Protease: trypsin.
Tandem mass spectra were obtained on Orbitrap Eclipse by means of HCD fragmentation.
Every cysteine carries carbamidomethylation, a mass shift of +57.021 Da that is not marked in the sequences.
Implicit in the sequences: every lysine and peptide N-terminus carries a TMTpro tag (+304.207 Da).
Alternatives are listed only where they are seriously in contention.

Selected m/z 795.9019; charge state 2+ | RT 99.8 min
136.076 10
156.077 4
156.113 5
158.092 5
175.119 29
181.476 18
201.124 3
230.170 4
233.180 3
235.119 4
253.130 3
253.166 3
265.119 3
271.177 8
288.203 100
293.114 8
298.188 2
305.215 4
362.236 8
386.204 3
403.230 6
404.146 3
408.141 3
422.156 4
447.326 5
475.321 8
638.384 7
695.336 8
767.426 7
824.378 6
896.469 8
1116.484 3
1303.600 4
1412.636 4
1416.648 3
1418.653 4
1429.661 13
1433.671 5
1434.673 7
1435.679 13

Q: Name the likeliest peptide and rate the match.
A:
#1 GIYEEYEDIR (prob. 0.99)

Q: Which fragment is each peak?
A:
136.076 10 immonium Y
156.077 4 unknown
156.113 5 unknown
158.092 5 y1-NH3
175.119 29 y1
181.476 18 unknown
201.124 3 unknown
230.170 4 unknown
233.180 3 unknown
235.119 4 unknown
253.130 3 unknown
253.166 3 unknown
265.119 3 internal YE-CO
271.177 8 y2-NH3
288.203 100 y2
293.114 8 internal YE
298.188 2 unknown
305.215 4 intact tag
362.236 8 b1
386.204 3 y3-NH3
403.230 6 y3
404.146 3 internal YEE-H2O
408.141 3 internal YED
422.156 4 internal YEE
447.326 5 a2
475.321 8 b2
638.384 7 b3
695.336 8 y5
767.426 7 b4
824.378 6 y6
896.469 8 b5
1116.484 3 y8
1303.600 4 b8
1412.636 4 unknown
1416.648 3 unknown
1418.653 4 unknown
1429.661 13 unknown
1433.671 5 unknown
1434.673 7 unknown
1435.679 13 unknown

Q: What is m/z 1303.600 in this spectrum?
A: The peak at m/z 1303.600 is b8: the first 8 residues (GIYEEYED), charge 1+.